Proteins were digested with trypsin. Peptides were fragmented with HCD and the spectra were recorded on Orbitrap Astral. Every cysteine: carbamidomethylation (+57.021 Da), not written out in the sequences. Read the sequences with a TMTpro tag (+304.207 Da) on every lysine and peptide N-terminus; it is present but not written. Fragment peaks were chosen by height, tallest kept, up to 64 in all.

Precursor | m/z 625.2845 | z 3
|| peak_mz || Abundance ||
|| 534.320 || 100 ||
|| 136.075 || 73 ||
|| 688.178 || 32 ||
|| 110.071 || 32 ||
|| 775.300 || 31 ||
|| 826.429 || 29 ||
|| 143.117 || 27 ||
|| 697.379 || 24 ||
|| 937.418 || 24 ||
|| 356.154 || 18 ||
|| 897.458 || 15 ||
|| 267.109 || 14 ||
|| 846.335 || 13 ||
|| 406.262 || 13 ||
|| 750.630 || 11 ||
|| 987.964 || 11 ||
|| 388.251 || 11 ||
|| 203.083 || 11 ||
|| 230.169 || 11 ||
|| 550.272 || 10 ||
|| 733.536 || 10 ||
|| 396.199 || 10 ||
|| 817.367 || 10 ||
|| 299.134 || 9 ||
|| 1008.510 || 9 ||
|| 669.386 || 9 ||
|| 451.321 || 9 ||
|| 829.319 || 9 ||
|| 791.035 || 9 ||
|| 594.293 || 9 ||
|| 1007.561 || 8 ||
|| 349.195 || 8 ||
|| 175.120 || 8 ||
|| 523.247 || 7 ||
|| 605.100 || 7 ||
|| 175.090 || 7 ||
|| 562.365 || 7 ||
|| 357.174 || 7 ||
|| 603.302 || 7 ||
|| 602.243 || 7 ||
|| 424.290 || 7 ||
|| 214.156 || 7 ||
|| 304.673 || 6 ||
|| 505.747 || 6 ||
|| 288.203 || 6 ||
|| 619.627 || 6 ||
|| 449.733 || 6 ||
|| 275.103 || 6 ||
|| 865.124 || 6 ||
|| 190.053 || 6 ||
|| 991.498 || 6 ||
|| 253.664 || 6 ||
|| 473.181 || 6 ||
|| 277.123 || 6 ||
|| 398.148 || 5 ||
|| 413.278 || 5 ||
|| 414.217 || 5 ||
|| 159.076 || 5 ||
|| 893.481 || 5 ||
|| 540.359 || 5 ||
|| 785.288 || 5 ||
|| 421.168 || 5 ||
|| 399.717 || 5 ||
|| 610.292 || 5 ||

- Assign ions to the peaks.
  110.07 = Imm-H, 136.08 = Imm-Y, 159.08 = int(AS), 175.09 = int(AM-CO), 203.08 = int(AM), 267.11 = int(HE), 356.15 = y3, 398.15 = int(MHE), 406.26 = b1, 421.17 = int(QYE), 534.32 = b2, 669.39 = a3, 697.38 = b3, 775.30 = y7, 826.43 = b4, 829.32 = y8-NH3, 846.34 = y8, 897.46 = b5, 937.42 = p++

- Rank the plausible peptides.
  TQYEAMASSNMHEA
Probability correct: 99%
Runners-up: none in contention

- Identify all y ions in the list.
  y3, y7 and y8.

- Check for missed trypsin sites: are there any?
  It has none.

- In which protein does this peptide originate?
  Glial fibrillary acidic protein (GFAP, P14136), residues 240 to 253.

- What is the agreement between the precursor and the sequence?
  The m/z should be 625.2842 in theory, so the error is +0.5 ppm.